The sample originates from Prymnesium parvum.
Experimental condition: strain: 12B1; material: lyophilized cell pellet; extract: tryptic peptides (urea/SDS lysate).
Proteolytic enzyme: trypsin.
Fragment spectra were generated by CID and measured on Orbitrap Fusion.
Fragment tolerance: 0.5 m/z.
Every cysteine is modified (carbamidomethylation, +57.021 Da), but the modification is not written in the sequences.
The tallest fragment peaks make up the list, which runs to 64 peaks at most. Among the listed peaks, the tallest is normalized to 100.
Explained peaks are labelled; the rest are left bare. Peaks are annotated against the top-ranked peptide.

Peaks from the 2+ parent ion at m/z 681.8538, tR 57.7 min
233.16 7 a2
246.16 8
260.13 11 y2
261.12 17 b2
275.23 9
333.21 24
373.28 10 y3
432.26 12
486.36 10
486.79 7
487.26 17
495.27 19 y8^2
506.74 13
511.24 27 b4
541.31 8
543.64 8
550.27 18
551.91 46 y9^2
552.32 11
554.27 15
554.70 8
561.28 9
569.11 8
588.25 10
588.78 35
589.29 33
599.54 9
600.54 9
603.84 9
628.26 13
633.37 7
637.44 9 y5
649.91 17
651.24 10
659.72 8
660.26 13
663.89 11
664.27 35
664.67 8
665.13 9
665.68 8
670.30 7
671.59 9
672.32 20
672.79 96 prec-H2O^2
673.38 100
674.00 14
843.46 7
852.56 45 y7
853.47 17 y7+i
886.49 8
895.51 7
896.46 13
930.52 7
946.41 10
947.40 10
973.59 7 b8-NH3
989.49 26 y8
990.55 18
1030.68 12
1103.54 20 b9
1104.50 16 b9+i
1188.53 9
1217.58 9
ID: MEIHSQTYLIK (confidence 0.99)
Formula: C61H99N15O18S
Calculated monoisotopic mass: 1361.7013 Da
Precursor error: -6.1 ppm
Bond coverage: 6 of 10
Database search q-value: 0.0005
Source protein: Dynactin subunit 6 (AB1Y20_013688, A0AB34IHC6)
Residues the ladder does not order: M1-E2, S5-Q6, T7-Y8, I10-K11